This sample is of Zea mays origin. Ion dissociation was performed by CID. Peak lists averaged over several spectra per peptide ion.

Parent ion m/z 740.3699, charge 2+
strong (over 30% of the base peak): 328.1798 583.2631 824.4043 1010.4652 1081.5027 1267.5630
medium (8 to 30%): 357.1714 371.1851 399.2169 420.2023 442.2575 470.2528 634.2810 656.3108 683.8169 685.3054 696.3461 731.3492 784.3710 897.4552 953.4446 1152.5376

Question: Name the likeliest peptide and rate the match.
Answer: IVDAAGEQIYDASK (prob. 0.99)

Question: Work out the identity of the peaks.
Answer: b3 = 328.1798 | int(VDAA) = 357.1714 | int(EQI) = 371.1851 | b4 = 399.2169 | y4 = 420.2023 | a5 = 442.2575 | b5 = 470.2528 | y5 = 583.2631 | y12^2 = 634.2810 | b7 = 656.3108 | y13^2 = 683.8169 | y6 = 696.3461 | precursor-H2O^2 = 731.3492 | b8 = 784.3710 | y7 = 824.4043 | b9 = 897.4552 | y8 = 953.4446 | y9 = 1010.4652 | y10 = 1081.5027 | y11 = 1152.5376 | y12 = 1267.5630

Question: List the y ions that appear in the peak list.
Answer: y4, y5, y6, y7, y8, y9, y10, y11, y12 and y13.

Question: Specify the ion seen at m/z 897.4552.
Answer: You are looking at b9 at m/z 897.4552, which corresponds to the first 9 residues (IVDAAGEQI), charge 1+.